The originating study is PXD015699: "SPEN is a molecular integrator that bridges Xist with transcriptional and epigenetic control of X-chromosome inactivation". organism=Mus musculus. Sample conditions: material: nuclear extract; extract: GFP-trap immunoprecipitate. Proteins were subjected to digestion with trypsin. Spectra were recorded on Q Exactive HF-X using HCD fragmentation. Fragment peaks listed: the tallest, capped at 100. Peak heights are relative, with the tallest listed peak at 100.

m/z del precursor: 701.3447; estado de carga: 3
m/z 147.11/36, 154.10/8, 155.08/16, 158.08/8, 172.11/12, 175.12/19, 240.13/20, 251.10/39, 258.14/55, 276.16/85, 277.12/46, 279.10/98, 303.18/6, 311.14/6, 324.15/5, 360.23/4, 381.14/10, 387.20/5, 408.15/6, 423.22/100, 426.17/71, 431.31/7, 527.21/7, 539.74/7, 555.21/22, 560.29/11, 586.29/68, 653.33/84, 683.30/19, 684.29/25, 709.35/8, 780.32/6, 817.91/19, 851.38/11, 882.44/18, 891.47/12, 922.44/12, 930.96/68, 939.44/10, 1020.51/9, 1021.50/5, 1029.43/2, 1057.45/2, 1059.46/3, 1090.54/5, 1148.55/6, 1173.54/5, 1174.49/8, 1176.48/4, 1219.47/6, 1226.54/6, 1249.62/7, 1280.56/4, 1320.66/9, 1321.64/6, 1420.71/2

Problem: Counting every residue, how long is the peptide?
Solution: It has 20 residues.

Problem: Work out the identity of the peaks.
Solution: 147.11 y1, 431.31 y3, 891.47 y7, 1020.51 y8, 1249.62 y10, 1320.66 y11, 817.91 y15 2+, 882.44 y16 2+, 930.96 y17 2+, 653.33 y18 3+, 683.30 b8, 922.44 y17-NH3 2+

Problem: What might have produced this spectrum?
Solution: SGPPEGGTVATQEAEMEKRK
ID confidence: 0.99